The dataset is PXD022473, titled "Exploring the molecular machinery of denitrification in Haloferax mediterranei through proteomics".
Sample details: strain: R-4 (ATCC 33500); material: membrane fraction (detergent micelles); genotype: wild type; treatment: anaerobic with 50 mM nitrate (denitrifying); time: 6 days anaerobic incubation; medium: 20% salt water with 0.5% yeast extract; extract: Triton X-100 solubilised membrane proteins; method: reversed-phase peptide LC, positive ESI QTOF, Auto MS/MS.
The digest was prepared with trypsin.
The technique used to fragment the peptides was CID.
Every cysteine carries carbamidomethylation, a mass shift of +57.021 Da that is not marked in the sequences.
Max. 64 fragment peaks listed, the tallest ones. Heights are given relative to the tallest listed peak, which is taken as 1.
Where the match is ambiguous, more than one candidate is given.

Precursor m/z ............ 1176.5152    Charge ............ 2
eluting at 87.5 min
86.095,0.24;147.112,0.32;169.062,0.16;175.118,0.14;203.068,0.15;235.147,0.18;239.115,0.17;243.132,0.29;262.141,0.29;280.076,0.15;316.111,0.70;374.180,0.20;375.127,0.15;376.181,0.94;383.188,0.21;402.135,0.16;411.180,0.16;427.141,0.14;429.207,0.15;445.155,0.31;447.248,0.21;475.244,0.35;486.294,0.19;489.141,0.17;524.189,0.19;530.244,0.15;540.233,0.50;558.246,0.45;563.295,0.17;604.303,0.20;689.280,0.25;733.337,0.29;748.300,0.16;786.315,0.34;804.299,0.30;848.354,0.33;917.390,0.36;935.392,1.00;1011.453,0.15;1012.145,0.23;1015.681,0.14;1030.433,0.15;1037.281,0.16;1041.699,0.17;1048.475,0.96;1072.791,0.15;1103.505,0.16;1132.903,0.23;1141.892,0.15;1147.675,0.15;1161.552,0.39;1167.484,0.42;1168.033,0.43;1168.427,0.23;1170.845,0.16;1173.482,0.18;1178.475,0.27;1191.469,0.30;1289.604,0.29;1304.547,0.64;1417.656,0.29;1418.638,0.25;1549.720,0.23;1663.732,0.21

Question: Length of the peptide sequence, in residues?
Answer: 20 amino acid residues.

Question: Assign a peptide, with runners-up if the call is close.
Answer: EGEIEMDMQQILSDEEVNDK
Confidence in the match: very high

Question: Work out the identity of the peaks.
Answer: [(86.095, "L/I immonium"), (147.112, "y1"), (169.062, "b2-18"), (243.132, "int. EI"), (262.141, "y2"), (316.111, "b3"), (376.181, "y3"), (411.180, "b4-18"), (475.244, "y4"), (530.244, "a5"), (540.233, "b5-18"), (558.246, "b5"), (604.303, "y5"), (689.280, "b6"), (733.337, "y6"), (804.299, "b7"), (848.354, "y7"), (917.390, "y8-18"), (935.392, "y8"), (1048.475, "y9"), (1161.552, "y10"), (1191.469, "b10"), (1289.604, "y11"), (1304.547, "b11"), (1417.656, "b12"), (1663.732, "y14")]

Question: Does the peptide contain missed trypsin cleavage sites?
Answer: No, none.

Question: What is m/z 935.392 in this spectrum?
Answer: Assignment for m/z 935.392: y8, i.e. the last 8 residues (SDEEVNDK), charge 1+.